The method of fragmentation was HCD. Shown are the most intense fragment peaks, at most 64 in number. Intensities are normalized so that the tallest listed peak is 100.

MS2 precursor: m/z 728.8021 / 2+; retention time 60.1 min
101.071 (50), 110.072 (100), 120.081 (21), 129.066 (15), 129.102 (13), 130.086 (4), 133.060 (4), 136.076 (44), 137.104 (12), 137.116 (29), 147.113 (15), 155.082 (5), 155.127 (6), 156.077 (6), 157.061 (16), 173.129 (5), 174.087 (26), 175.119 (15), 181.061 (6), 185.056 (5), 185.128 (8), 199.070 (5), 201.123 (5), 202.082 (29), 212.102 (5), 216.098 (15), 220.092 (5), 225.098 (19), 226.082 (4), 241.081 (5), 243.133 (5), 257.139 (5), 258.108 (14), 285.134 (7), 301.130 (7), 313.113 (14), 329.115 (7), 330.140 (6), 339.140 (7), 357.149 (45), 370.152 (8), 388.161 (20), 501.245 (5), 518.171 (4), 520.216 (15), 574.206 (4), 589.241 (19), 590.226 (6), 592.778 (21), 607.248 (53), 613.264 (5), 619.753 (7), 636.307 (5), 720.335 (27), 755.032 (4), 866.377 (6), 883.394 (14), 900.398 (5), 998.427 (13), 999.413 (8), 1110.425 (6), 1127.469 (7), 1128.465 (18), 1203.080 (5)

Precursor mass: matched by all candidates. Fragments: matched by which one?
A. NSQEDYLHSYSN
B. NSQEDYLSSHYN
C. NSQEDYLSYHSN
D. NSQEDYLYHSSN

It is C, NSQEDYLSYHSN. Number of matched b and y ions: 10 for A, 10 for B, 12 for C and 10 for D.

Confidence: secure
Interpreted peaks: Q immonium (101.07); H immonium (110.07); y1 (133.06); Y immonium (136.08); int. LS-CO (173.13); a2 (174.09); b2-NH3 (185.06); int. LS (201.12); b2 (202.08); int. SQ (216.10); y2 (220.09); int. HS (225.10); int. QE (258.11); int. YH (301.13); b3-NH3 (313.11); b3 (330.14); y3-H2O (339.14); y3 (357.15); int. SYH-H2O (370.15); int. SYH (388.16); int. LSYH (501.25); y4 (520.22); b5 (574.21); y5-H2O (589.24); y5-NH3 (590.23); y5 (607.25); y10-NH3 2+ (619.75); y6 (720.34); y7-NH3 (866.38); y7 (883.39); y8 (998.43); y9-NH3 (1110.43); y9 (1127.47)